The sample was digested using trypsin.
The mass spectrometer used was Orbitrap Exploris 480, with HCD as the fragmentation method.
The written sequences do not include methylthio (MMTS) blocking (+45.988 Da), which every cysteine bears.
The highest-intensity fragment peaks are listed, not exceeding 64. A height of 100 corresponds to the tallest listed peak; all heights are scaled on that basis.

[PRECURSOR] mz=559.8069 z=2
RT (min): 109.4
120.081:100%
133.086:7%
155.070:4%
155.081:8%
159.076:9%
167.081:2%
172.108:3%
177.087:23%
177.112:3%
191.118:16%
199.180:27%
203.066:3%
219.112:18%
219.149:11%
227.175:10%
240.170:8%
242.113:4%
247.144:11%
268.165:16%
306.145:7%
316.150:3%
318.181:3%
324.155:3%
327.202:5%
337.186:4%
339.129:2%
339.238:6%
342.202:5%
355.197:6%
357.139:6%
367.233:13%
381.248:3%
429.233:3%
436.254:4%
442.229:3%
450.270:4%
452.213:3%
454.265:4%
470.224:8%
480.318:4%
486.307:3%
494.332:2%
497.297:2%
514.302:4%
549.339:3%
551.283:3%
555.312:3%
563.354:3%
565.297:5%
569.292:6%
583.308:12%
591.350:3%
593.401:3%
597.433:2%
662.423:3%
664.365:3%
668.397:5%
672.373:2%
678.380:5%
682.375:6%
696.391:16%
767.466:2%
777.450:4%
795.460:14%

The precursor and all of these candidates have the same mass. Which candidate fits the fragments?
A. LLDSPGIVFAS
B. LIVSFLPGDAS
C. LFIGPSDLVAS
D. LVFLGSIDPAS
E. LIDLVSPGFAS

A = LLDSPGIVFAS.

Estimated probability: 99%
Fragment ions: Imm-F 120.081, internal PG 155.081, y2-H2O 159.076, y2 177.087, internal FA-CO 191.118, a2 199.180, internal DS 203.066, internal FA 219.112, internal VF-CO 219.149, b2 227.175, internal SPG 242.113, internal VF 247.144, internal PGI 268.165, y3-H2O 306.145, internal LDS 316.150, internal VFA 318.181, y3 324.155, b3 342.202, internal SPGI 355.197, internal DSPG 357.139, internal PGIV 367.233, b4 429.233, internal PGIVF 514.302, a6 555.312, b6-H2O 565.297, b6 583.308, a7 668.397, y7-H2O 672.373, b7-H2O 678.380, b7 696.391, a8 767.466, b8-H2O 777.450, b8 795.460